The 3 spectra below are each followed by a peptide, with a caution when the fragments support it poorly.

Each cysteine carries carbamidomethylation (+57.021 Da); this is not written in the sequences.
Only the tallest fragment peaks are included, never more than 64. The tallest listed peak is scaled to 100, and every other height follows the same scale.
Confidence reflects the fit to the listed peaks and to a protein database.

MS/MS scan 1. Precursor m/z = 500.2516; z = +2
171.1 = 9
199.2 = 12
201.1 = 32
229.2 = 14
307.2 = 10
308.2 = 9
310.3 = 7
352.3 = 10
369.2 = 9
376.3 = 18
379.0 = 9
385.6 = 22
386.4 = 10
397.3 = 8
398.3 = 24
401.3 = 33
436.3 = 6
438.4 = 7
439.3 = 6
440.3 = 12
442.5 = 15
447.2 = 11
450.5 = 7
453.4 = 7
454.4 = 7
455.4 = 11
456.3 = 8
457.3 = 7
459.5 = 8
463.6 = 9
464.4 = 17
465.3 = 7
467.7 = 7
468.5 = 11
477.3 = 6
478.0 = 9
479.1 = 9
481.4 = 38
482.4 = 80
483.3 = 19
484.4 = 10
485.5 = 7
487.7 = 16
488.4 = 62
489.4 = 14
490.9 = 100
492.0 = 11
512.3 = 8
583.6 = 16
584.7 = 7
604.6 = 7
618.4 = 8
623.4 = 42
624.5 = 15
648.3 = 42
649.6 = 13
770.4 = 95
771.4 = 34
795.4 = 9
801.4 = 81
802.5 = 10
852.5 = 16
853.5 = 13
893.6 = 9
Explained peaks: y2 307.2, y6 801.4, y6++ 401.3, b2 199.2, a2 171.1, parent-H2O++ 490.9, y6 isotope 802.5
Sequence: VVFM(+15.99)SLCK - highly likely, 85%

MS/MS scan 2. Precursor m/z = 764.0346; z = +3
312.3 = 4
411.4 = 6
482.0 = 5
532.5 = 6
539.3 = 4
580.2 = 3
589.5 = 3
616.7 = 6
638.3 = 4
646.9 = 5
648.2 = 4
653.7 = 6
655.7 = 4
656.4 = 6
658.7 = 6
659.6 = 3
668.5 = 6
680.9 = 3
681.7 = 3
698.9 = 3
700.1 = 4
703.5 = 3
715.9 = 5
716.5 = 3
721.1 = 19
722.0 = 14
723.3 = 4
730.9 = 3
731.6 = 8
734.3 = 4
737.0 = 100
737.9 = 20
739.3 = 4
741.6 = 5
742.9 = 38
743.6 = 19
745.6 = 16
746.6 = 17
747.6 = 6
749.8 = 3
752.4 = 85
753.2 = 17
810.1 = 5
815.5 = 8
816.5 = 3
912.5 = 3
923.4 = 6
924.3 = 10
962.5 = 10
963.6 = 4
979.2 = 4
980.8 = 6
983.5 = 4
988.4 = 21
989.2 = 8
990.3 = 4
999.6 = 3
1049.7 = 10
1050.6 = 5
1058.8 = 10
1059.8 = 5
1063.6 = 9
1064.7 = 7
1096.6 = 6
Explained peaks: y2 312.3, y3 411.4, y4 539.3, y5 668.5, y6 815.5, y7 962.5, y8 1063.6, y11++ 680.9, y12++ 745.6, y16++ 988.4, y17+++ 721.1, b17++ 1058.8, b7-H2O 912.5, b9-H2O 1096.6, b17-H2O++ 1049.7, y6 isotope 816.5, y7 isotope 963.6, y8 isotope 1064.7
Sequence: EWENNKEALLTFM(+15.99)EQVHR - almost certain, 99%

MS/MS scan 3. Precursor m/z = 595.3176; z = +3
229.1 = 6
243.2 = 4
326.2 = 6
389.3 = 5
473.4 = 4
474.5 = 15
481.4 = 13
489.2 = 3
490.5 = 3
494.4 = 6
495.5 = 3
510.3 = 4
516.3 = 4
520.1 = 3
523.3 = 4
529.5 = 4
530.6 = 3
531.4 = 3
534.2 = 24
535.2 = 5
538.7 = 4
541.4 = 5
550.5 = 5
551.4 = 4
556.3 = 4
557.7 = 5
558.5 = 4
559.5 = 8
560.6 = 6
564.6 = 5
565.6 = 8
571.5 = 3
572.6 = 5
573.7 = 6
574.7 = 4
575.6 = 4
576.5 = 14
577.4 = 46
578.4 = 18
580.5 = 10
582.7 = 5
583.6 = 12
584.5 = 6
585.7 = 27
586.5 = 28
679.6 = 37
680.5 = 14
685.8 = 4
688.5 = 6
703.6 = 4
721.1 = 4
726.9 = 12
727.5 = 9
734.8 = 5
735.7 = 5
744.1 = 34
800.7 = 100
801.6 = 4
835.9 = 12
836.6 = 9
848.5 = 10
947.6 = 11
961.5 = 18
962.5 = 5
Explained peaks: -
Sequence: no confident match

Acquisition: This one is from Homo sapiens. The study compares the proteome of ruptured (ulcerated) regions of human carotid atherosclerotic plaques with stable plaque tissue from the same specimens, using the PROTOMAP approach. Sample details: material: carotid atherosclerotic plaque tissue; clinical group: carotid atherosclerosis; method: SDS-PAGE in-gel tryptic digest, label-free LC-MS/MS; fraction: gel band 2. The digest was prepared with trypsin. Frag. method: CID. Expect fragment mass errors of up to 0.5 m/z.